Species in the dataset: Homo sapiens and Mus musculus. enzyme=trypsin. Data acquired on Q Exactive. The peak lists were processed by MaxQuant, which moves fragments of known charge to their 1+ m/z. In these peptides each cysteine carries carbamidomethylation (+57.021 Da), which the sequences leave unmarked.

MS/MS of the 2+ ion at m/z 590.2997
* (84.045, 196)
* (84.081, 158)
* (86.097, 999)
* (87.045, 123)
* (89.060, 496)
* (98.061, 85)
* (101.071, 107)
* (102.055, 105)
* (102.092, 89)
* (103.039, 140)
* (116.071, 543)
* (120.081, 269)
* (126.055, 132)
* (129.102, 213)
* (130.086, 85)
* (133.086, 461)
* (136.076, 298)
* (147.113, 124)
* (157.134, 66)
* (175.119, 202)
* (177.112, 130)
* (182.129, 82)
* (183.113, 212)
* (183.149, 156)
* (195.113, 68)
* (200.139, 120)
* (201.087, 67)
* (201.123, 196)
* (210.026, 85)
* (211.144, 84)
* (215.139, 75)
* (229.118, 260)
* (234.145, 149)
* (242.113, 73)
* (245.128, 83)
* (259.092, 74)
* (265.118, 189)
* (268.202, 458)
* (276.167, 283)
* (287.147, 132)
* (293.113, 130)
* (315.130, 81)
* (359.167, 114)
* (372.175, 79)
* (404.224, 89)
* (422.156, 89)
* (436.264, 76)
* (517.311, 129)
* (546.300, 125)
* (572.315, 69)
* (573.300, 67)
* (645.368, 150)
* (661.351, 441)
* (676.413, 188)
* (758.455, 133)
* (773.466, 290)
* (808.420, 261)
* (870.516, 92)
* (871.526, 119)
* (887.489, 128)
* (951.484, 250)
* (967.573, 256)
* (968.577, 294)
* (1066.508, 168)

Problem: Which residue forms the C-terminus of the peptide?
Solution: Lysine [K].

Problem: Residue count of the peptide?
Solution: 10 residues in total.

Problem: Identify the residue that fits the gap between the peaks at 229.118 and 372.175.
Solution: Gap 143.057: glutamate (E) with methylation, residue mass 143.058.

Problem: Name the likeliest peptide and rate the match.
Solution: LDE(+14.02)FGEQLSK, 90%

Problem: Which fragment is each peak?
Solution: y1 +K at 147.113 | y2 +S at 234.145 | y6 at 661.351 | y7 +F at 808.420 | y8 +E(+14.02) at 951.484 | y9 +D at 1066.508 | b2 +LD at 229.118 | b3 +E(+14.02) at 372.175 | y1-H2O at 129.102 | y1-NH3 at 130.086 | a2 at 201.123 | internal GEQ at 315.130 | E-H2O immonium at 84.045 | K-NH3 immonium at 84.081 | L/I immonium at 86.097 | Q immonium at 101.071 | E immonium at 102.055 | F immonium at 120.081

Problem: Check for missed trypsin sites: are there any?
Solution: No site was missed.

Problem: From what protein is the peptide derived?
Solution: Sarcoplasmic/endoplasmic reticulum calcium ATPase 1 (ATP2A1, O14983, Homo sapiens), residues 253 to 262; it is shared, with other genes numbering 3.